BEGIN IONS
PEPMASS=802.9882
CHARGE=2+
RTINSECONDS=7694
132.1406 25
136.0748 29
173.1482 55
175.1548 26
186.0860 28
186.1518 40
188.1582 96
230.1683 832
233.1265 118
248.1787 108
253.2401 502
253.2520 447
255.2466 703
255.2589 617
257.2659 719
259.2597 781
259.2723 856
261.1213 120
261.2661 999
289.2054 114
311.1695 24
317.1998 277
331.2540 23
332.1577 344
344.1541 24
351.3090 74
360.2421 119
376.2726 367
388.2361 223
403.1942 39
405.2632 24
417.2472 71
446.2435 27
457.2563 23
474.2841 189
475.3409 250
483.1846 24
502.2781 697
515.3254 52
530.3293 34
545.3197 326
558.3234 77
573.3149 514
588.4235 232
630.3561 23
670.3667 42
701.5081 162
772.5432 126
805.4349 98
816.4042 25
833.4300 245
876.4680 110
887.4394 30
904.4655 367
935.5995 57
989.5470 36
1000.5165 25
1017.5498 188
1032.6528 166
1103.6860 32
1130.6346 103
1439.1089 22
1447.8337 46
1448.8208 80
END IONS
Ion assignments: 376.2726 y1+ +K(tmt), 475.3409 y2+ +V, 588.4235 y3+ +L, 701.5081 y4+ +L, 772.5432 y5+ +A, 935.5995 y6+ +Y, 1032.6528 y7+ +P, 1103.6860 y8+ +A, 317.1998 b1+ +(tmt)-S, 388.2361 b2+ +A, 502.2781 b3+ +N, 573.3149 b4+ +A, 670.3667 b5+ +P, 833.4300 b6+ +Y, 904.4655 b7+ +A, 1017.5498 b8+ +L, 1130.6346 b9+ +L, 816.4042 b6-NH3+, 887.4394 b7-NH3+, 1000.5165 b8-NH3+, 289.2054 a1+, 360.2421 a2+, 474.2841 a3+, 545.3197 a4+, 805.4349 a6+, 876.4680 a7+, 989.5470 a8+, 332.1577 int. APY, 403.1942 int. APYA, 558.3234 int. PYALL, 136.0748 immonium Y, 230.1683 tag ion
Best match: (tmt)-SANAPYALLVK(tmt)
Match probability: 99%
Mods: a TMT 6/10/11-plex tag on the N-terminus and a TMT 6/10/11-plex tag on K11; Molecular formula: C69[13C]8H127N15[15N]2O19; Mass error: -5.3 ppm; Matched intensity: 49%; Backbone bonds with an ion: 10 of 10; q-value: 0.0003

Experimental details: Biological source: Mytilus galloprovincialis. Recorded for this sample: material: oocytes; multiplexed conditions: seawater control, DMSO 1.5 M, ethylene glycol 1.5 M, each cryoprotectant with flash freezing or monitored slow freezing; fraction: 7. enzyme=trypsin. Acquisition was done on LTQ Orbitrap Elite.